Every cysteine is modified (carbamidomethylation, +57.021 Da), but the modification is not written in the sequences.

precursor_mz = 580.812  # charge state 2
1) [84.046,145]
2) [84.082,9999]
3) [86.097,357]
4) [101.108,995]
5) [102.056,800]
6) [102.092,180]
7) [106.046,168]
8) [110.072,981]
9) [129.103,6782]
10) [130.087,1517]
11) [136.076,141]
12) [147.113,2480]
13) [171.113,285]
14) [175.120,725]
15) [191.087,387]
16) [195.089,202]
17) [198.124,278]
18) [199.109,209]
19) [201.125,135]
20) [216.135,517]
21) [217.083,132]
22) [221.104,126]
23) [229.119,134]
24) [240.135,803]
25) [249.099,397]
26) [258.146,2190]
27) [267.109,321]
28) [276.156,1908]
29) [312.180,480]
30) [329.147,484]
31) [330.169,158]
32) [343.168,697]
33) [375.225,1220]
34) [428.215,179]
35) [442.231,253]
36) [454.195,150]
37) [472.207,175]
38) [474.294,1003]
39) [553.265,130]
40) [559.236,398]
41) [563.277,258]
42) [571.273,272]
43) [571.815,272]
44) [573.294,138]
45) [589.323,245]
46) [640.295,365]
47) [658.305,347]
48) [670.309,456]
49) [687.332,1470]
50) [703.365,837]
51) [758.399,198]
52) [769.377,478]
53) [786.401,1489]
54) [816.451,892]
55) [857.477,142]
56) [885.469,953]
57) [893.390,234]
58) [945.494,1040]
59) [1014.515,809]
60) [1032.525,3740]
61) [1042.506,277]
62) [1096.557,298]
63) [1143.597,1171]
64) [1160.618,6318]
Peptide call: KSELNDVVEK - 99%
Modified residues: none | Elemental formula: C49H85N13O19 | Explained intensity: 83% | Bond coverage: 9 of 9 | Taxon: Streptomyces rimosus | Neutral mass: 1159.609 Da | Order taken from the database: none
Labelled peaks:
84.05  imm E-18
84.08  imm K-17
86.10  imm L/I
101.11  a1
102.06  imm E
129.10  y1-18
130.09  y1-17
147.11  y1
198.12  b2-18
199.11  b2-17
201.13  int. VE-28
216.14  b2
217.08  int. SE
229.12  int. VE
258.15  y2-18
276.16  y2
329.15  int. NDV
330.17  int. SEL
375.23  y3
428.22  int. NDVV
442.23  int. LNDV
472.21  int. ELND
474.29  y4
589.32  y5
670.31  b6-17
687.33  b6
703.37  y6
769.38  b7-17
786.40  b7
816.45  y7
857.48  a8
885.47  b8
945.49  y8
1014.52  b9
1032.53  y9
1160.62  prec

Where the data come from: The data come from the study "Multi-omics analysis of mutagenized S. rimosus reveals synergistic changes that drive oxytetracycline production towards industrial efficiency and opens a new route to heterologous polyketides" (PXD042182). Sample from Streptomyces rimosus subsp. rimosus. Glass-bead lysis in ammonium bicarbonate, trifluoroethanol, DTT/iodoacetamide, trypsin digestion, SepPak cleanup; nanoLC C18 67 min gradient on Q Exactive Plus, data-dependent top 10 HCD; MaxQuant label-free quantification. The digestion used trypsin. The software merged each recognised isotope cluster into one peak at charge 1.